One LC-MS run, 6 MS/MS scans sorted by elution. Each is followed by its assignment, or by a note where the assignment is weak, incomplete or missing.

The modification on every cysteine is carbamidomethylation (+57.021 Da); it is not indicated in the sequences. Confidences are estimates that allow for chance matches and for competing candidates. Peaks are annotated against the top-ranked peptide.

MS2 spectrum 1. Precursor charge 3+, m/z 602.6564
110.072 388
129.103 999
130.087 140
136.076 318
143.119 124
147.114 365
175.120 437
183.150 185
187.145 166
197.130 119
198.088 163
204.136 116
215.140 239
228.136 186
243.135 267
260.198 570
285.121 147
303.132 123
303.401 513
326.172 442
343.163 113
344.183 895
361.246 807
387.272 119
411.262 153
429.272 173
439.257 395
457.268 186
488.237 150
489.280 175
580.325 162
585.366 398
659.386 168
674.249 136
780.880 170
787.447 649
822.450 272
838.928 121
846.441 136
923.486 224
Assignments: 175.12: y1; 110.07: Imm-H; 136.08: Imm-Y; 822.45: y6; 780.88: y12-NH3^2; 659.39: y5; 846.44: b7; 838.93: y13^2
Peptide candidates:
1) KVQFDVEHYNELKR with an M+1 precursor, probability 85%
2) another sequence or form, probability 15%
Elemental formula: C81H125N23O24; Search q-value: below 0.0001; Protein match: Calcium uniporter protein, mitochondrial (MCU, Q8IQ70); Order not shown by the fragments: V2-E7, N10-K13

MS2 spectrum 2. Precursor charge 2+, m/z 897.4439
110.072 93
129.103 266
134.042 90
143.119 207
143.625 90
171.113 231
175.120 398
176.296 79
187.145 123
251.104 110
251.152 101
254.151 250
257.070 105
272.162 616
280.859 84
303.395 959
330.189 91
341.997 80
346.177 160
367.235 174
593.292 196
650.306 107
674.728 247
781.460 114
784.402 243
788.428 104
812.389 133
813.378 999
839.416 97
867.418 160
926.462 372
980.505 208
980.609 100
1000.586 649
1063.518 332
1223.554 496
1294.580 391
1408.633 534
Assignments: 813.38: y7; 272.16: b3; 1408.63: y12; 1223.55: y10; 175.12: y1; 1294.58: y11; 926.46: y8; 1063.52: y9; 254.15: b3-H2O; 171.11: b2; 980.51: b9; 143.12: a2; 593.29: y5; 367.24: b4-H2O; 867.42: b8; 251.10: internal YS; 251.15: internal HI; 110.07: Imm-H
Peptide candidates:
1) GITINACHIGYSTTER with an M+1 precursor, probability 99%
Elemental formula: C75H121N23O26S; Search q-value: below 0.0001; Protein match: Elongation factor Tu, mitochondrial (mEFTu2, Q7K3V6); Order not shown by the fragments: G1-I2, G10-Y11, S12-E15

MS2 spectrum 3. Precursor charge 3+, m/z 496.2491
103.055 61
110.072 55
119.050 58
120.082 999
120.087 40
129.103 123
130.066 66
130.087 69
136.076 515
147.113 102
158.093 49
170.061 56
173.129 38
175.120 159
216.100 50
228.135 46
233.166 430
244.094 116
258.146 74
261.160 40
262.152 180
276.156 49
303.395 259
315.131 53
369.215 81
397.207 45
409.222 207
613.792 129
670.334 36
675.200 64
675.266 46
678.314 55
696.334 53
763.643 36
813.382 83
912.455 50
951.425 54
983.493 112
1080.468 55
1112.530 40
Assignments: 120.08: Imm-F; 233.17: a2; 613.79: y10^2; 129.10: y1-H2O; 244.09: internal NE; 983.49: y8; 147.11: y1; 813.38: y6; 258.15: y2-H2O; 130.09: y1-NH3; 130.07: y2-NH3^2; 315.13: internal NEA; 216.10: internal NE-CO; 912.46: y7; 276.16: y2; 228.14: internal IN; 1112.53: y9; 261.16: b2; 670.33: y11^2
Peptide candidates:
1) FINEAVLCLEEK + a sodium ion in place of a proton (+21.982 Da) (site open), probability 90%
Protein match: Trifunctional enzyme subunit alpha, mitochondrial (Mtpalpha, Q9V397)

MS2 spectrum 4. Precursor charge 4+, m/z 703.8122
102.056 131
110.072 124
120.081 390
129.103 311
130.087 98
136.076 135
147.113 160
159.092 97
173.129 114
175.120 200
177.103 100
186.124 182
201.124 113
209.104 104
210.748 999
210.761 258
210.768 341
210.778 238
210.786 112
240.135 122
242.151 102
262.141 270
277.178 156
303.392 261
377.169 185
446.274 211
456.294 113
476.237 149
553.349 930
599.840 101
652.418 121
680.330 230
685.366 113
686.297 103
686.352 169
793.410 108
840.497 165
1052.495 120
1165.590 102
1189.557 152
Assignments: 120.08: Imm-F; 129.10: y1-H2O; 262.14: y2; 680.33: y6; 377.17: y3; 147.11: y1; 1189.56: y11; 476.24: y4; 102.06: a1; 110.07: Imm-H; 240.14: b2-H2O; 1052.50: y10; 793.41: y7; 686.30: b6-H2O; 130.09: y1-NH3; 159.09: Imm-W
Peptide candidates:
1) EKTEESLDDDCWLHSGDLGFVDDK with an M+2 precursor, probability 90%
Elemental formula: C119H176N30O47S; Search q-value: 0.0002; Protein match: Very long-chain-fatty-acid--CoA ligase bubblegum (bgm, Q9V3S9); Order not shown by the fragments: E1-L13, S15-D17, G19-F20

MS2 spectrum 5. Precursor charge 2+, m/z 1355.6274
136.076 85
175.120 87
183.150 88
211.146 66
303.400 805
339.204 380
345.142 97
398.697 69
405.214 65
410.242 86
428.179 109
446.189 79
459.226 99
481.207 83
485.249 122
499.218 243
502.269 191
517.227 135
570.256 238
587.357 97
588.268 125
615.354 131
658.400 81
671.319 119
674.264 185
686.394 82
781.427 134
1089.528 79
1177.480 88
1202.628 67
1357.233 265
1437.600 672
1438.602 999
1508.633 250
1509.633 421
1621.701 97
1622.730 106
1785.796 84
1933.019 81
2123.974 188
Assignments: 1438.60: y12 iso1; 1437.60: y12; 1509.63: y13 iso1; 339.20: internal PLQ; 1508.63: y13; 499.22: b6-H2O; 570.26: b7-H2O; 502.27: internal PLQY; 517.23: b6; 615.35: internal PLQYL; 588.27: b7; 485.25: y3; 671.32: y5; 428.18: b5-H2O; 345.14: internal ASDA; 1621.70: y14; 1177.48: y10; 175.12: y1; 410.24: internal APLQ; 136.08: Imm-Y; 686.39: internal PLQYLA; 446.19: b5; 1089.53: b11; 405.21: internal LQY
Peptide candidates:
1) ATASDAAPLQYLAPYSGCAMGEYFR, probability 90%
Elemental formula: C120H176N30O38S2; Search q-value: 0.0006; Protein match: ATP synthase subunit alpha, mitochondrial (blw, P35381); Specificity: one end was not made by the enzyme; Order not shown by the fragments: A1-D5, P8-Y11, P14-Y15, S16-M20, G21-E22, Y23-F24

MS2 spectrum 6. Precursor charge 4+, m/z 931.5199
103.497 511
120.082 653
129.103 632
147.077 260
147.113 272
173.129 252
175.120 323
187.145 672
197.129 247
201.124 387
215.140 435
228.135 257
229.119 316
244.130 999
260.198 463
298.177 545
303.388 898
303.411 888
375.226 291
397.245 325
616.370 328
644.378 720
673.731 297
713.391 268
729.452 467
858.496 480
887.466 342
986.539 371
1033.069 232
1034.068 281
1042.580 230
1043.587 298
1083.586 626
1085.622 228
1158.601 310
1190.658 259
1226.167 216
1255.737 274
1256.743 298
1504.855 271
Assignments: 244.13: internal DK; 187.15: a2; 129.10: y1-H2O; 1083.59: y19^2; 298.18: b3-H2O; 858.50: y7; 729.45: y6; 260.20: y2; 215.14: b2; 201.12: internal TV; 616.37: y5; 397.25: b4-H2O; 229.12: internal VE; 1158.60: b11; 1256.74: y11 iso1; 375.23: y3; 1255.74: y11; 147.11: y1; 713.39: b14-H2O^2; 1190.66: y21^2; 228.14: internal LN; 173.13: internal TV-CO; 197.13: b2-H2O; 1033.07: y18^2; 1085.62: y9; 1226.17: y22^2
Peptide candidates:
1) LTTVEVNDKTGIATLTMNRPPVN(+0.98)GLNLELLQDLK with an M+1 precursor, probability 75%
2) LTTVEVNDKTGIATLTMN(+0.98)RPPVNGLNLELLQDLK with an M+1 precursor, probability 15%
Protein match: Enoyl-CoA delta isomerase 1, mitochondrial (Dmel\CG4598, Q9VL68)

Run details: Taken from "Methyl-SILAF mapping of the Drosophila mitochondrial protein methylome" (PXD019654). Organism: Drosophila melanogaster. Digestion: trypsin. Precursors were fragmented using HCD.